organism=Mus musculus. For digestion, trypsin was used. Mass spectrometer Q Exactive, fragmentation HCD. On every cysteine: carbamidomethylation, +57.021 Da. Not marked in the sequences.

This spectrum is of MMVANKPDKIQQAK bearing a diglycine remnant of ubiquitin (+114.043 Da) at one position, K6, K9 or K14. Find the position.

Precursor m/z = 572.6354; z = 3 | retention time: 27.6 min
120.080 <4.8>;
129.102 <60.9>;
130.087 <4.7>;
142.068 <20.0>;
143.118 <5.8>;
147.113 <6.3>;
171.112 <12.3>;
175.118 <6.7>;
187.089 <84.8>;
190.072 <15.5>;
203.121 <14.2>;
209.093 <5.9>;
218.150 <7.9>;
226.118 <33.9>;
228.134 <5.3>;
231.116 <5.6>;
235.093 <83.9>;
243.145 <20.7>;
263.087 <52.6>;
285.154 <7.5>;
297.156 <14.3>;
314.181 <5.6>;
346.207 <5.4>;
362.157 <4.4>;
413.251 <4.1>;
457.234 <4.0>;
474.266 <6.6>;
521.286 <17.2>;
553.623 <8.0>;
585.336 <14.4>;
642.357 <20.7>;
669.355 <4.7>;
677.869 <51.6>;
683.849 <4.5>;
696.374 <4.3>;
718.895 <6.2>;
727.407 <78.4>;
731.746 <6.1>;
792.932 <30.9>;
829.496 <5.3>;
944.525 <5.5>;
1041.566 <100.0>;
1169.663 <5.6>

The signal assigned to y8++ at 521.286, y7 at 944.525 and y8 at 1041.566 is compatible with K9 and not with K6. Ion evidence (y1 at 147.113, y2 at 218.150 and y4 at 474.266) fits K9, not K14. Result: site K9, MMVANKPDK[GG]IQQAK.

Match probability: 99%
What each peak is:
ion	m/z
y1 +K	147.11
y2 +A	218.15
y3 +Q	346.21
y4 +Q	474.27
y6 +K[GG]I	829.50
y7 +D	944.53
y8 +P	1041.57
y8++	521.29
y9 +K	1169.66
y9++	585.34
y10++ +N	642.36
y11++ +A	677.87
y12++ +V	727.41
y13++ +M	792.93
b2 +MM	263.09
b3 +V	362.16
y1-H2O	129.10
y1-NH3	130.09
y4-NH3	457.23
y11-NH3++	669.36
y12-NH3++	718.90
a2	235.09
internal-VA-CO	143.12
internal-VA	171.11
internal-MV-CO	203.12
internal-MV	231.12
internal-NK	243.15
internal-VAN	285.15
internal-ANK	314.18
internal-VANK	413.25